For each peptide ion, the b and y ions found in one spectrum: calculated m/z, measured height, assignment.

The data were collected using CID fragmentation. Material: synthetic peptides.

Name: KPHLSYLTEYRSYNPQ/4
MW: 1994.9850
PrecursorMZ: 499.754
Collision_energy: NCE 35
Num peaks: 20
147.076 1 y1+
226.155 5 b2+
244.129 21 y2+
420.242 7 b7++
464.220 9 y7++
470.766 5 b8++
535.287 4 b9++
546.947 3 b13+++
579.265 23 y9++
584.962 100 b14+++
608.267 5 y5+
616.819 1 b10++
617.313 3 b15+++
623.304 1 y15+++
694.870 1 b11++
738.386 3 b12++
764.369 4 y6+
819.917 17 b13++
839.477 1 b7+
876.939 9 b14++

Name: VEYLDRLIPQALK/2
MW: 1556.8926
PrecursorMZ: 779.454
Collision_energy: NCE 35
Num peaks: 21
260.197 2 y2+
331.234 5 y3+
392.182 3 b3+
469.811 4 y8++
556.345 58 y5+
583.866 1 y10++
614.340 3 b10++
620.293 4 b5+
649.859 12 b11++
665.398 32 y11++
669.429 3 y6+
706.401 2 b12++
729.919 3 y12++
889.478 7 b7+
938.615 11 y8+
1002.562 100 b8+
1053.641 3 y9+
1099.615 1 b9+
1227.673 6 b10+
1298.710 12 b11+
1411.794 12 b12+

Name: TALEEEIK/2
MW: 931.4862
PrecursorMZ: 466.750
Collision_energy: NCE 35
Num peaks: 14
147.113 1 y1+
173.092 25 b2+
260.197 6 y2+
286.176 6 b3+
380.708 15 y6++
389.239 2 y3+
415.219 3 b4+
416.227 1 y7++
518.282 8 y4+
647.325 27 y5+
673.304 5 b6+
760.409 100 y6+
786.388 4 b7+
831.446 3 y7+

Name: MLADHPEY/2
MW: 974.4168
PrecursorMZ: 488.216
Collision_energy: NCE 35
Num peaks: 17
182.081 19 y1+
245.132 28 b2+
284.631 5 b5++
311.124 2 y2+
316.169 4 b3+
366.153 1 y6++
397.679 20 b7++
408.177 10 y3+
422.695 5 y7++
431.196 3 b4+
545.235 2 y4+
568.255 6 b5+
660.262 9 y5+
665.308 2 b6+
731.299 100 y6+
794.350 18 b7+
844.384 18 y7+

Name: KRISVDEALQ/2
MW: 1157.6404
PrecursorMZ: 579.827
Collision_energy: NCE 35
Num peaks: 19
260.160 24 y2+
285.203 5 b2+
331.198 2 y3+
350.211 4 b6++
398.287 3 b3+
414.732 4 b7++
450.251 18 b8++
460.240 19 y4+
485.319 3 b4+
506.793 76 b9++
515.780 7 y9++
584.388 4 b5+
674.336 1 y6+
699.415 61 b6+
828.457 20 b7+
874.452 3 y8+
899.495 39 b8+
1012.579 100 b9+
1030.553 4 y9+

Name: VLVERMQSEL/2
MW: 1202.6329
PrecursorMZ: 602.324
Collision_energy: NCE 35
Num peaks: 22
213.160 11 b2+
261.145 5 y2+
312.228 4 b3+
348.177 13 y3+
364.710 1 b6++
382.192 1 y6++
428.739 4 b7++
441.271 6 b4+
446.713 2 y7++
472.255 42 b8++
476.235 7 y4+
496.247 18 y8++
536.776 100 b9++
552.790 4 y9++
597.372 2 b5+
728.412 9 b6+
763.377 7 y6+
856.471 38 b7+
892.419 13 y7+
943.503 19 b8+
991.488 26 y8+
1072.546 7 b9+

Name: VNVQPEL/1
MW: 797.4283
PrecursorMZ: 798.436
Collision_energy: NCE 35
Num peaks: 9
261.145 2 y2+
313.187 29 b3+
358.197 88 y3+
441.246 100 b4+
486.256 15 y4+
538.298 4 b5+
585.324 11 y5+
667.341 31 b6+
699.367 2 y6+

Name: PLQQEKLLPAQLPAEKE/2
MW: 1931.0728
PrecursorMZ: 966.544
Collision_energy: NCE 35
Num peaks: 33
339.203 5 b3+
405.198 3 y3+
467.261 5 b4+
476.235 2 y4+
573.288 51 y5+
596.304 11 b5+
623.861 1 b11++
668.895 2 y12++
680.403 2 b12++
686.372 15 y6+
724.399 14 b6+
764.448 5 b14++
797.446 6 y14++
814.430 4 y7+
828.970 5 b15++
837.483 24 b7+
861.475 4 y15++
885.468 5 y8+
893.017 8 b16++
918.017 4 y16++
950.567 57 b8+
982.520 100 y9+
1047.620 4 b9+
1095.604 32 y10+
1118.657 8 b10+
1208.688 19 y11+
1246.715 18 b11+
1336.783 15 y12+
1359.799 62 b12+
1465.826 7 y13+
1527.889 3 b14+
1593.885 3 y14+
1656.932 7 b15+